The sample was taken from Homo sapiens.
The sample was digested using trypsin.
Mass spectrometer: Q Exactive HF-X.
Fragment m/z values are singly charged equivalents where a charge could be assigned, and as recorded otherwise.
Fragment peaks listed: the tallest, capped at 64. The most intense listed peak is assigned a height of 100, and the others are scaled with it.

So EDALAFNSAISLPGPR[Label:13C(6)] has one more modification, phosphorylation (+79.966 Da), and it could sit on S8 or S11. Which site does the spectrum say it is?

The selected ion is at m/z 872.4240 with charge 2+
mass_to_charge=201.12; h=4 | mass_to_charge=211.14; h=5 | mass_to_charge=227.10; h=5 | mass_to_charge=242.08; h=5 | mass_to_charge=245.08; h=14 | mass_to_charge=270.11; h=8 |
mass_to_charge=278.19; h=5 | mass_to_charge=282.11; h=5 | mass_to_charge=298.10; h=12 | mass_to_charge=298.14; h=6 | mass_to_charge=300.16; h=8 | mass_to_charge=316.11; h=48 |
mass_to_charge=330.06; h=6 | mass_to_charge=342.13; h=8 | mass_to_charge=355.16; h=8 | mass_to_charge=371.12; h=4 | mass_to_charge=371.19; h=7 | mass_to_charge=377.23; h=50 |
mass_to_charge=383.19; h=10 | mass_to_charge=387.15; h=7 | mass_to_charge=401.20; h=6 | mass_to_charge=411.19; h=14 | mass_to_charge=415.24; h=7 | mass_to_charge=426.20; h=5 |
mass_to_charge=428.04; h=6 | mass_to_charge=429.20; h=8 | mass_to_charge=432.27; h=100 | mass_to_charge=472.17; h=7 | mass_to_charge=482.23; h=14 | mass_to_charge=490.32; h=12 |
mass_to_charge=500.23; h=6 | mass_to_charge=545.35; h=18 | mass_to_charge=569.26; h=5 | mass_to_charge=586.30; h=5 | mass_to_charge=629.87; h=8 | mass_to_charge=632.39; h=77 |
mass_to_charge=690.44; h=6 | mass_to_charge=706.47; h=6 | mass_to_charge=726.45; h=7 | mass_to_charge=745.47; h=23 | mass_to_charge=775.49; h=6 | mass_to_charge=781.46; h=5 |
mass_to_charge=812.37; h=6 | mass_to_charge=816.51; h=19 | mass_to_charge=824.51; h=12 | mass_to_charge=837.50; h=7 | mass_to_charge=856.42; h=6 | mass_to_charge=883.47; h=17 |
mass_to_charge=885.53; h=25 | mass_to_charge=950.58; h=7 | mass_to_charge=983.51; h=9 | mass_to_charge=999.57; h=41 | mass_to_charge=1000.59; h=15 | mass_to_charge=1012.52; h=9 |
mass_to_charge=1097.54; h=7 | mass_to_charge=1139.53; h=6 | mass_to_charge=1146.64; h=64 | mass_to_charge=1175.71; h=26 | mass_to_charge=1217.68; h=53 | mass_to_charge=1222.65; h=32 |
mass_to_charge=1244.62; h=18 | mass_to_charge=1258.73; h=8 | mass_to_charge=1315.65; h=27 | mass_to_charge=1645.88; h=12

The modification lies on S8, hence EDALAFNS[Phospho]AISLPGPR[Label:13C(6)]. y(6) at 632.39, y(7) at 745.47 and y(8) at 816.51 can be explained by S8 but not by S11.

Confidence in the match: very strong
Labelled peaks:
278.19	y(2)
432.27	y(4)
545.35	y(5)
632.39	y(6)
745.47	y(7)
816.51	y(8)
983.51	y(9)
1097.54	y(10)
1244.62	y(11)
1315.65	y(12)
245.08	b(2)
316.11	b(3)
429.20	b(4)
500.23	b(5)
415.24	y(4)-NH3
885.53	y(9)-H3PO4
999.57	y(10)-H3PO4
1146.64	y(11)-H3PO4
1217.68	y(12)-H3PO4
298.10	b(3)-H2O
411.19	b(4)-H2O
482.23	b(5)-H2O
401.20	a(4)
201.12	internal-IS
211.14	internal-LP
300.16	internal-DAL